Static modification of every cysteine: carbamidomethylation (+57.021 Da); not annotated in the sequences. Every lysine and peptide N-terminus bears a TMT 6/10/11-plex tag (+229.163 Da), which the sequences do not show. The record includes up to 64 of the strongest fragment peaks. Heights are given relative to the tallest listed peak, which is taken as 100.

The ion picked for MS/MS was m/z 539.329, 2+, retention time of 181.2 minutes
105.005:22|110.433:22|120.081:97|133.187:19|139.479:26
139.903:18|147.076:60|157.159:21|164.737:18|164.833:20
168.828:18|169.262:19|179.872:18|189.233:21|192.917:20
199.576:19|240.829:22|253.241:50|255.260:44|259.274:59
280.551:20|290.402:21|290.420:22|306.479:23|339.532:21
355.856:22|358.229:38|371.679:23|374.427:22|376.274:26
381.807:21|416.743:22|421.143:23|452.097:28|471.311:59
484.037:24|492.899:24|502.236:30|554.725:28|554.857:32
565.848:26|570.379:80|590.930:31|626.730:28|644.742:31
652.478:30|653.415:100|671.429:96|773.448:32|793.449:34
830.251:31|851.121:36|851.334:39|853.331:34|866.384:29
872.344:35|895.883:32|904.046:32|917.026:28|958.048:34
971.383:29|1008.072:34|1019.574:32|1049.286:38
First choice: QLVTLFQ
Confidence in the match: highly likely
Alternatives: none found
Elemental formula: C48[13C]4H85N10[15N]O13
Calculated mass: 1076.6433 Da
Matched intensity: 25%
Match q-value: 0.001
Source protein: G protein-coupled receptor kinase interactor 2 (MGAL_10B064604, A0A8B6CSD2)
Location: 346-352
Protein's organism: Mytilus galloprovincialis
Residues the ladder does not order: L5-F6
Identified fragments: 120.081 -> imm(F), 147.076 -> y1, 358.229 -> b1, 471.311 -> b2, 570.379 -> b3, 653.415 -> b4-H2O, 671.429 -> b4

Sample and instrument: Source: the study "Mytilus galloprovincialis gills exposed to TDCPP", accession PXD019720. The sample was prepared from Mytilus galloprovincialis. Sample details: run type: fraction series; material: gills; mixed conditions: control, solvent control (acetone) and TDCPP 10 µg/L at 7 and 28 days; extract: high pH reversed-phase peptide fraction; fraction: fraction 7. Enzyme: trypsin. Data were collected on LTQ Orbitrap Elite.